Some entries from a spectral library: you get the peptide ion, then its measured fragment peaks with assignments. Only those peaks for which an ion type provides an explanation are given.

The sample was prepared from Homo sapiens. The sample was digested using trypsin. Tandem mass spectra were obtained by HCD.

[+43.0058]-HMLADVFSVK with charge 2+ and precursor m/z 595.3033
(1009.538, 41) y9
(878.498, 46) y8
(765.415, 61) y7
(694.377, 17) y6
(611.261, 26) b5
(579.350, 33) y5
(480.281, 45) y4
(431.194, 21) internal-MLAD
(399.223, 17) internal-LADV
(333.213, 58) y3
(316.166, 14) internal-MLA
(312.112, 62) b2
(300.155, 24) internal-LAD
(286.140, 23) internal-ADV
(246.181, 37) y2
(235.108, 14) internal-FS
(181.072, 100) b1
(153.077, 93) a1
(147.113, 73) y1
(130.086, 36) y1-NH3
(129.102, 51) y1-H2O
(120.081, 26) imm F
Conf.: confident, 99%

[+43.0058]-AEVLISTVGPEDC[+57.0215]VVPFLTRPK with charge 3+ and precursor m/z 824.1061
(1614.833, 19) y14
(1557.812, 11) y13
(1331.711, 10) y11
(1216.690, 12) y10
(1056.657, 11) y9
(957.589, 27) y8
(951.495, 6) y17^2
(858.520, 100) y7
(857.456, 10) y15^2
(807.919, 15) y14^2
(779.411, 9) y13^2
(761.471, 5) y6
(614.399, 8) y5
(569.330, 11) b5
(501.316, 6) y4
(456.245, 51) b4
(399.151, 10) internal-GPED
(343.161, 92) b3
(342.130, 9) internal-PED
(315.167, 16) a3
(284.124, 8) internal-GPE
(244.093, 59) b2
(213.160, 5) internal-VL
(201.124, 9) internal-IS
(173.128, 6) internal-IS-CO
(129.102, 6) y1-H2O
(120.081, 9) imm F
Conf.: confident, 99%